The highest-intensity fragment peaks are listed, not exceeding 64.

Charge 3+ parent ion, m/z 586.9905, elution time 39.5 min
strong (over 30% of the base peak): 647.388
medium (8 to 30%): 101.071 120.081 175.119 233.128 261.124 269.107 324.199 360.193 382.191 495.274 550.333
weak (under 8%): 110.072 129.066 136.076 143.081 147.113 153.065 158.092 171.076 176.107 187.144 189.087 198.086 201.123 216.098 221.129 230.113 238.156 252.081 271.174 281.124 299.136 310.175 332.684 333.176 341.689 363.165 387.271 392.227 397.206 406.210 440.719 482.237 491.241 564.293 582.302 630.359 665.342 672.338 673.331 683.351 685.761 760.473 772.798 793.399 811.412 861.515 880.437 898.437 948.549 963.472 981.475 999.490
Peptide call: MHLLSTQSTIPYVLR
Est. probability: 99%
Modified residues: none
Molecular formula: C79H131N21O22S
Calculated monoisotopic mass: 1757.9498 Da
Error: -0.1 ppm
Cleavages seen: 12 of 14
Source protein: Fibrinogen gamma chain (fgg, A0A1S3RF10)
Location: 252-266
Protein's organism: Salmo salar
Observed mass: 1757.950 Da
Labelled peaks:
ion	m/z
y5	647.39
y5++	324.20
b3	382.19
b2	269.11
y1	175.12
internal-PY	261.12
y4	550.33
internal-PY-CO	233.13
b4	495.27
Q immonium	101.07
internal-PYV	360.19
y6	760.47
y3	387.27
b6-H2O	665.34
y8	948.55
Y immonium	136.08
b6	683.35
b5-H2O	564.29
internal-ST-H2O	171.08
b7	811.41
y7	861.52
b7-H2O++	397.21
internal-QS	216.10
b8-H2O	880.44
b9-H2O	981.48
y5-NH3	630.36
b6-H2O++	333.18
b8-H2O++	440.72
b5	582.30
H immonium	110.07
y1-NH3	158.09
b7++	406.21
b7-H2O	793.40
internal-TQ	230.11
b9-H2O++	491.24
internal-LS	201.12
internal-QS-H2O	198.09
internal-ST	189.09
b9	999.49
y2-NH3	271.17
b8	898.44

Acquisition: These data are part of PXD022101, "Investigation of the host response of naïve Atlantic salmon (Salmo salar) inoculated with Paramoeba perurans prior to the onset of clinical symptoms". The sample derives from Salmo salar. Recorded for this sample: material: blood serum. Digestion protease: trypsin. Spectra were recorded on Q Exactive using HCD fragmentation.